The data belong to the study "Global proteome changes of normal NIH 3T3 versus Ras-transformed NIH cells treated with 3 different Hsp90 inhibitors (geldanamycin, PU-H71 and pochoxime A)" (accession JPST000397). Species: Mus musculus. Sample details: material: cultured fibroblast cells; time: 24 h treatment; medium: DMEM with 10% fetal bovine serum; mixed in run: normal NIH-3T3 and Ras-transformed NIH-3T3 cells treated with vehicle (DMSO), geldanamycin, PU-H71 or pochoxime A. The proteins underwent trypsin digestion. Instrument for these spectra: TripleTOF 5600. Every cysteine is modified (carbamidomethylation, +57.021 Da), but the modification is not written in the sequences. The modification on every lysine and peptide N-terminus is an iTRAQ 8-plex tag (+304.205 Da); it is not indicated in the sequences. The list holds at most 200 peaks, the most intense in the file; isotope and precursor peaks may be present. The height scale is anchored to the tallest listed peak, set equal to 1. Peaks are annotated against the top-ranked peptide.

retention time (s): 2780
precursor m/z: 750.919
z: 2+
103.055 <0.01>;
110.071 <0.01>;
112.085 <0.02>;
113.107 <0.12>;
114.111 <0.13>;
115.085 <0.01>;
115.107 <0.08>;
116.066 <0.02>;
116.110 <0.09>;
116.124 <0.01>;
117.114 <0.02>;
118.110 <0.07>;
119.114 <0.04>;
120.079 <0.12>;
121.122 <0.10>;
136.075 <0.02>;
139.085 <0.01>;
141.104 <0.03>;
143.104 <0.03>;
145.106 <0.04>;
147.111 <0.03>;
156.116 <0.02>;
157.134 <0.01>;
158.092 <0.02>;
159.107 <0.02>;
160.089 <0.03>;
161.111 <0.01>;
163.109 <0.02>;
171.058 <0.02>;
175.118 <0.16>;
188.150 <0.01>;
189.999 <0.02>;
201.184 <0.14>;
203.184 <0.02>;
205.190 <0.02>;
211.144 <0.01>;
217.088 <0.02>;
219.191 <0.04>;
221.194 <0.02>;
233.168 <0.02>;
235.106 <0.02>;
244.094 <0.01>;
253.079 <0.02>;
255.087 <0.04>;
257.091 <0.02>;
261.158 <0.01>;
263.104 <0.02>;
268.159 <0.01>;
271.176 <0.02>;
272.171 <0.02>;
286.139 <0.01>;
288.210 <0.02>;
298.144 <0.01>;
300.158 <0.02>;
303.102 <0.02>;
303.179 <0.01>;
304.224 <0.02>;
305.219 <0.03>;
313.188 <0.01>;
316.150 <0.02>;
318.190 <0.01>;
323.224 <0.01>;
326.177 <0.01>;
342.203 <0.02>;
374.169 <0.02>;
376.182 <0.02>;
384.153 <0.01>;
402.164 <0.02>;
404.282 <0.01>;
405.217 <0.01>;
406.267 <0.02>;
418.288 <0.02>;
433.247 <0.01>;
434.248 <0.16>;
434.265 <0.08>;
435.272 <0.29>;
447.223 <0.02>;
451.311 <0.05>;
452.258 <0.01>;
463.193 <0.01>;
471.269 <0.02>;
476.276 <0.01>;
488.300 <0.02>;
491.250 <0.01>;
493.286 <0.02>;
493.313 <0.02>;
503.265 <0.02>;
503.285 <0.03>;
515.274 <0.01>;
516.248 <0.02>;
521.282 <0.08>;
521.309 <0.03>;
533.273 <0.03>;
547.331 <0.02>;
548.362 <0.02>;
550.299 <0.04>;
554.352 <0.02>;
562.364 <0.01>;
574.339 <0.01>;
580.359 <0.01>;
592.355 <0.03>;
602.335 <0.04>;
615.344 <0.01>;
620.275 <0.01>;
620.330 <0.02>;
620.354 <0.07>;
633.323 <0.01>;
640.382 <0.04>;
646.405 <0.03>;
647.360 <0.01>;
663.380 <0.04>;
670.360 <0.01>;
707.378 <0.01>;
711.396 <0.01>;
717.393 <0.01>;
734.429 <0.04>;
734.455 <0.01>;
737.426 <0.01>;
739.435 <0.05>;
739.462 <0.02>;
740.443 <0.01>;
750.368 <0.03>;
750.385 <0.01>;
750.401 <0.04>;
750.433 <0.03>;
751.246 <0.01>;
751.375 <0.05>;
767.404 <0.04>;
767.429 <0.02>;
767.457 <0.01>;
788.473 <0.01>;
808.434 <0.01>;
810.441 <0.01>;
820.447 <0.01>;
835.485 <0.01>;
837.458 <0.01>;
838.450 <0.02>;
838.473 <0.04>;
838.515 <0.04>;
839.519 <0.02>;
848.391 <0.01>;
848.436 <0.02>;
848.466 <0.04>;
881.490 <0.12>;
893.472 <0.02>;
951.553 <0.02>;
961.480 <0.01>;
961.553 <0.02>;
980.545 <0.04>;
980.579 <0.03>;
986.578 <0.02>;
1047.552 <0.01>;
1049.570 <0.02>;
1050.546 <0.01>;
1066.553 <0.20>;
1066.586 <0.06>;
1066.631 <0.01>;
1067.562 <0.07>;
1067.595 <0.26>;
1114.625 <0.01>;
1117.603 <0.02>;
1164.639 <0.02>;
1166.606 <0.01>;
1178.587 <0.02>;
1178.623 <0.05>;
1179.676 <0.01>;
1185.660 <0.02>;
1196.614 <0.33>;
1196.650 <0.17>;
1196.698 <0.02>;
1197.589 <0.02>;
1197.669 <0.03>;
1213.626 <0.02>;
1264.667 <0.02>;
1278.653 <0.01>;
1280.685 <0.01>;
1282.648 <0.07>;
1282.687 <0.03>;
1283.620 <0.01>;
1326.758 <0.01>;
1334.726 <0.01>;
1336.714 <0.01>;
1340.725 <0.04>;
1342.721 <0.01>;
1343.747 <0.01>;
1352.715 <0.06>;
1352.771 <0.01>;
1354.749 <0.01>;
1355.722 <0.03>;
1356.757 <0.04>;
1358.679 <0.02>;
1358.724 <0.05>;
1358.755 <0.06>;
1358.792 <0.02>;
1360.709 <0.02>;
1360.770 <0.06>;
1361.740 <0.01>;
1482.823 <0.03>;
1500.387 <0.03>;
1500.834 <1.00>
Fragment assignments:
y1+ 175.12
y3+ 435.27
y4+ 550.30
y5+ 663.38
y6+ 734.43
y7+ 881.49
y8+ 980.55
y9+ 1067.60
b1+ 434.25
b2+ 521.28
b3+ 620.35
b4+ 767.43
b5+ 838.45
b6+ 951.55
b7+ 1066.59
b8+ 1213.63
y1-NH3+ 158.09
y2-NH3+ 271.18
y4-NH3+ 533.27
y6-NH3+ 717.39
y9-H2O+ 1049.57
y9-NH3+ 1050.55
b2-H2O+ 503.29
b3-H2O+ 602.34
b5-H2O+ 820.45
a1+ 406.27
a2+ 493.29
a3+ 592.36
a4+ 739.44
precursor+ 1500.83
int(ALD) 300.16
int(SVFA) 405.22
int(FALD) 447.22
tag reporter 113.11
tag reporter 114.11
tag reporter 115.11
tag reporter 116.11
tag reporter 117.11
tag reporter 118.11
tag reporter 119.11
tag reporter 121.12
a4+ 13C 740.44
Top candidate: ESVFALDFLR
Conf.: confident
Alternatives: none close
PTMs: only the fixed ones | Formula: C63[13C]7H109N16[15N]O19 | Calculated mass: 1499.8291 Da | Bond coverage: 9 of 9 | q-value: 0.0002 | Measured neutral mass: 1499.823 Da